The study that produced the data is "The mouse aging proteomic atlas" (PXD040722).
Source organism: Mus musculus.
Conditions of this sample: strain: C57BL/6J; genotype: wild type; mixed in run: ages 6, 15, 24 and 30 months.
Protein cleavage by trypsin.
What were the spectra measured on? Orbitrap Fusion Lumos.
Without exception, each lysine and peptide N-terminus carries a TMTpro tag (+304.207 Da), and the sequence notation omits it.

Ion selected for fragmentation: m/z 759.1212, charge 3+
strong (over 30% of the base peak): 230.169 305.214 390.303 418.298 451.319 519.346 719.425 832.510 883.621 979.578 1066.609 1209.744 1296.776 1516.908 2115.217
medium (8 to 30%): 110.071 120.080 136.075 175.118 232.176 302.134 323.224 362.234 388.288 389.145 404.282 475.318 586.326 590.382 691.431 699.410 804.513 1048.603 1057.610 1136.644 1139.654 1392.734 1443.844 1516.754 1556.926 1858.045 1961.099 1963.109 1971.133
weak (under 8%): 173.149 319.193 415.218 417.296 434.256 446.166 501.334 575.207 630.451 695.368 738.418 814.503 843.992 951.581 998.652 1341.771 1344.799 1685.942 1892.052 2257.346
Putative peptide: ITAEIFSPNDKK [99%]
Modified residues: only the fixed ones | Elemental formula: C85[13C]21H174N18[15N]6O29 | Error: +0.5 ppm | Intensity explained: 67% | Backbone bonds with an ion: 10 of 11 | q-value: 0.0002 | Precursor neutral mass: 2274.342 Da
Fragment matches: y1 451.32 | y2 883.62 | y3 998.65 | y5 1209.74 | y6 1296.78 | y7 1443.84 | y8 1556.93 | y11 1858.05 | b1 418.30 | b2 519.35 | b3 590.38 | b4 719.43 | b5 832.51 | b6 979.58 | b7 1066.61 | b10 1392.73 | b2-H2O 501.33 | b5-H2O 814.50 | b7-H2O 1048.60 | a1 390.30 | a4 691.43 | a5 804.51 | a6 951.58 | int TAE 302.13 | int TAEI 415.22 | Imm-F 120.08 | tag ion 305.21